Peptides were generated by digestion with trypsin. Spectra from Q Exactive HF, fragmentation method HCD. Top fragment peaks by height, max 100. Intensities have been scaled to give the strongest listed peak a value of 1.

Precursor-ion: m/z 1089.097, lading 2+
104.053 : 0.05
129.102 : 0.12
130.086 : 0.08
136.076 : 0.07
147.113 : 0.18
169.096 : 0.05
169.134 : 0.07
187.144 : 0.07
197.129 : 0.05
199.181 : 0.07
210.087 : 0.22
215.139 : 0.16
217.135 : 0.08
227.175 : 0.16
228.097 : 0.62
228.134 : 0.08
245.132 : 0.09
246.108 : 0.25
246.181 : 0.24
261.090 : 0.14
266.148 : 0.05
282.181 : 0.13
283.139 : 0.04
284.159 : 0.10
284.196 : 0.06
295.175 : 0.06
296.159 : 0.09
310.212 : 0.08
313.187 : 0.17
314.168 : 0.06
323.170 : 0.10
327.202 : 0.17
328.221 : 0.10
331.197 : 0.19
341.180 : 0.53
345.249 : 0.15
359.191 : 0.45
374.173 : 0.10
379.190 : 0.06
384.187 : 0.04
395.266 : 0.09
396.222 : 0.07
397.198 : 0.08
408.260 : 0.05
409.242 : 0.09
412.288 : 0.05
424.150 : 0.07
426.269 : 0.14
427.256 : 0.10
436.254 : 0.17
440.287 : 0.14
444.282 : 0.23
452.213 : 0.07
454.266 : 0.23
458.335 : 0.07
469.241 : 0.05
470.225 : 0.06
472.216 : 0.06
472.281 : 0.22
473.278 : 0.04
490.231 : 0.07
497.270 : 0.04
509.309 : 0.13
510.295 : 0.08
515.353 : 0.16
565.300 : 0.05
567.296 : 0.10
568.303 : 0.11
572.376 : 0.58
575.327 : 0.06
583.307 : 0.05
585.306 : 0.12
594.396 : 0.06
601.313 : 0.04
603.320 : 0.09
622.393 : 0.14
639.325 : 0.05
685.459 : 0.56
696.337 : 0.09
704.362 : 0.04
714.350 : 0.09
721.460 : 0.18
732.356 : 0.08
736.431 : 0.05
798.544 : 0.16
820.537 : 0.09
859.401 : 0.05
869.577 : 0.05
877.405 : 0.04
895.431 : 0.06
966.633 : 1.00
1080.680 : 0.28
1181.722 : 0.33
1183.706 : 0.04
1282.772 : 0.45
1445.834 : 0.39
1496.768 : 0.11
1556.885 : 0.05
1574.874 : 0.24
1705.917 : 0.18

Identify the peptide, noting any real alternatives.
GSTLLMEYTTNPAILGGLVVK - confident

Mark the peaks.
- 147.113: y1
- 246.181: y2
- 345.249: y3
- 458.335: y4
- 515.353: y5
- 572.376: y6
- 685.459: y7
- 798.544: y8
- 869.577: y9
- 966.633: y10
- 1080.680: y11
- 1181.722: y12
- 1282.772: y13
- 1445.834: y14
- 1574.874: y15
- 1705.917: y16
- 246.108: b3
- 359.191: b4
- 472.281: b5
- 603.320: b6
- 732.356: b7
- 129.102: y1-H2O
- 130.086: y1-NH3
- 328.221: y3-NH3
- 228.097: b3-H2O
- 341.180: b4-H2O
- 454.266: b5-H2O
- 585.306: b6-H2O
- 714.350: b7-H2O
- 877.405: b8-H2O
- 331.197: a4
- 444.282: a5
- 704.362: a7
- 169.096: int PA
- 187.144: int TL-CO
- 197.129: int TL-H2O
- 199.181: int LL-CO
- 215.139: int TL
- 217.135: int LM-CO
- 227.175: int LL
- 228.134: int LGG
- 245.132: int LM
- 261.090: int ME
- 282.181: int PAI
- 283.139: int NPA
- 284.196: int ILG
- 327.202: int GGLV
- 374.173: int LME
- 384.187: int TNPA
- 395.266: int PAIL
- 396.222: int NPAI
- 424.150: int MEY
- 509.309: int PAILGG
- 104.053: immonium M
- 136.076: immonium Y

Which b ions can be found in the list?
b3, b4, b5, b6 and b7.

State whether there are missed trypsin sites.
Zero.

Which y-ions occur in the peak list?
y1, y2, y3, y4, y5, y6, y7, y8, y9, y10, y11, y12, y13, y14, y15 and y16.

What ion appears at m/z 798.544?
m/z: 798.544 | Ion: y8 | Description: the last 8 residues (ILGGLVVK), charge 1+